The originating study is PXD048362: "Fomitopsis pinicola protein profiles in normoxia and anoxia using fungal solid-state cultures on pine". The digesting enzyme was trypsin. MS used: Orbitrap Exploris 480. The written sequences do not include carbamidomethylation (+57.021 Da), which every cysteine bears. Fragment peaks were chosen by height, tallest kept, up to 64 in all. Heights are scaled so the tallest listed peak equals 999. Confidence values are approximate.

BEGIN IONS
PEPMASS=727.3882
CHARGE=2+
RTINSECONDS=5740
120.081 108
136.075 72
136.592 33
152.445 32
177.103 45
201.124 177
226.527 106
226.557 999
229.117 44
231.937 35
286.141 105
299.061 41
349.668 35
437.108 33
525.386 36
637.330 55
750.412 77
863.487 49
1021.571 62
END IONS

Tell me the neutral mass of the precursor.
1452.762 Da, from (m/z − 1.00728) × 2.

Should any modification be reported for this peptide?
Nope.

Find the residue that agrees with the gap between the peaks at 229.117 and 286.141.
They sit 57.024 apart, and that matches glycine (G) (residue mass 57.021).

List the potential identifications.
DLGFGTILNFQTK
Match confidence: high, 99%

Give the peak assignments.
201.124 (a(2)) | 120.081 (F immonium) | 286.141 (b(3)) | 750.412 (y(6)) | 1021.571 (y(9)) | 637.330 (y(5)) | 863.487 (y(7)) | 229.117 (b(2))